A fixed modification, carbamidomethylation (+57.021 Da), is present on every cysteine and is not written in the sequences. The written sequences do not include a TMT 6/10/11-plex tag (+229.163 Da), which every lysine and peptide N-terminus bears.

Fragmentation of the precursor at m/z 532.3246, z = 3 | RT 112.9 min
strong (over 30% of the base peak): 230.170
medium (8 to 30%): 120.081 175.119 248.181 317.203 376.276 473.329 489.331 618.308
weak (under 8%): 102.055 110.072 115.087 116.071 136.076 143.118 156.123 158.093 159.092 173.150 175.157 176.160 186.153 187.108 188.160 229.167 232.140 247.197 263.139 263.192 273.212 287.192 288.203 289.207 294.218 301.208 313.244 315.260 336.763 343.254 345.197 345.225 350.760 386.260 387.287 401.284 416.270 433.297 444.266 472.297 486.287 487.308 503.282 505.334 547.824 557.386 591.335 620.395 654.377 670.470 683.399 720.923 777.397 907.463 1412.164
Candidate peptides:
  SWDKFPK [almost certain, 99%]
Modified residues: only the fixed ones | Precursor mass error: +2.0 ppm | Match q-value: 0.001 | Source protein: Flavin-containing monooxygenase (EMIHUDRAFT_413815, R1CZQ0) | Position in protein: 86-92 | Taxon: Emiliania huxleyi | Order not shown by the fragments: none
Identified fragments:
m/z 120.081: imm F
m/z 159.092: imm W
m/z 230.170: intact tag
m/z 289.207: a1
m/z 317.203: b1
m/z 376.276: y1
m/z 473.329: y2
m/z 489.331: y4^2
m/z 503.282: b2
m/z 618.308: b3
m/z 620.395: y3

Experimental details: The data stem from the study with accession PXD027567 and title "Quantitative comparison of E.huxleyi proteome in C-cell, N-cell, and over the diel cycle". Organism: Emiliania huxleyi. Peptides were generated by digestion with trypsin. Data were collected with HCD fragmentation on Q Exactive HF.